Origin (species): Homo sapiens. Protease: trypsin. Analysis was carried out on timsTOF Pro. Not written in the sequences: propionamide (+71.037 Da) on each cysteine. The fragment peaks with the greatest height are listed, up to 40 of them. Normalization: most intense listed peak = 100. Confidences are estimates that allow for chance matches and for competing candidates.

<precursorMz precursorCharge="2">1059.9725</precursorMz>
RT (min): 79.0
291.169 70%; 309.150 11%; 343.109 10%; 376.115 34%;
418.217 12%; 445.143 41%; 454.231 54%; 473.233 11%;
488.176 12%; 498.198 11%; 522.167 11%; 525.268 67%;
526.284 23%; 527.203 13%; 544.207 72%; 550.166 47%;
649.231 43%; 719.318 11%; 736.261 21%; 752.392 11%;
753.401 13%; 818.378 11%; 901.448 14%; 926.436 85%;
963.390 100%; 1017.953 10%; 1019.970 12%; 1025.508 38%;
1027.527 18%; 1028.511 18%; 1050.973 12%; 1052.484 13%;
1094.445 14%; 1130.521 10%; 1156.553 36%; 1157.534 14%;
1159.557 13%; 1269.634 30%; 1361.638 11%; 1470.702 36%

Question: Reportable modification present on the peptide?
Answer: Reportable modification: yes; acetylation on the N-terminus and oxidation on M1.

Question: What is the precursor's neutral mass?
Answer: A neutral mass of 2117.930 Da follows from (m/z − 1.00728) × 2.

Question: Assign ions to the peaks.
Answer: 291.169 y3 +SGK, 454.231 y4 +Y, 525.268 y5 +A, 752.392 y7 +NL, 926.436 y8 +C, 1025.508 y9 +V, 1156.553 y10 +M, 1269.634 y11 +L, 1470.702 y13 +SN, 376.115 b3 +[Acetyl]-M[Oxidation]EG, 550.166 b4 +C, 649.231 b5 +V, 736.261 b6 +S, 963.390 b8 +NL, 1094.445 b9 +M, 522.167 a4, 1050.973 parent-H2O^2

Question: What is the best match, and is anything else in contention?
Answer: [Acetyl]-M[Oxidation]EGCVSNLMVCNLAYSGK (near certain)